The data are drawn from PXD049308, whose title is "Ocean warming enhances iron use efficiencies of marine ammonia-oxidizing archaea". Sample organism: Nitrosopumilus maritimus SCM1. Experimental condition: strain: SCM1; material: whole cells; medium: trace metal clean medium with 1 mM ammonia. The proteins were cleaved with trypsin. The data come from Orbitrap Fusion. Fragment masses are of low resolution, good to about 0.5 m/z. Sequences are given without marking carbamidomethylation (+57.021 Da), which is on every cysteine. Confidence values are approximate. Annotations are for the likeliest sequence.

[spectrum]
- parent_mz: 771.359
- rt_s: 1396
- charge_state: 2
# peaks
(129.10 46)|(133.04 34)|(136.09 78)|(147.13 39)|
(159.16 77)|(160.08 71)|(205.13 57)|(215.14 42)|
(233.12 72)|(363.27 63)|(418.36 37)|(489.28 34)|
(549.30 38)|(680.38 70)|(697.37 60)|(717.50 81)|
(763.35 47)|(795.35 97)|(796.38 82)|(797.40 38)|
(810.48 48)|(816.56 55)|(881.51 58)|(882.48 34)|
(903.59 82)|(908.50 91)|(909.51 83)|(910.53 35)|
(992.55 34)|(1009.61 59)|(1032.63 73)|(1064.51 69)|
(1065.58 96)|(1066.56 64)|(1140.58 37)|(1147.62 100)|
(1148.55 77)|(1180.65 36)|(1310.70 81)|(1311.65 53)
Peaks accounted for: 136.09 Imm-Y; 697.37 y6; 1009.61 y9; 881.51 y8; 810.48 y7; 129.10 y1-H2O; 147.13 y1; 1140.58 y10; 882.48 y8 isotope
Assignment: WSQMQALYQSGDK (confidence 0.99)
PTMs: none
Chemical formula: C67H100N18O22S
Calculated mass: 1540.6980 Da
Explained intensity: 19%
Bonds covered: 6 of 12
Protein: HTH hxlR-type domain-containing protein (Nmar_0983, A9A3E7)
Residues: 84-96
Species: Nitrosopumilus maritimus
Precursor neutral mass: 1540.703 Da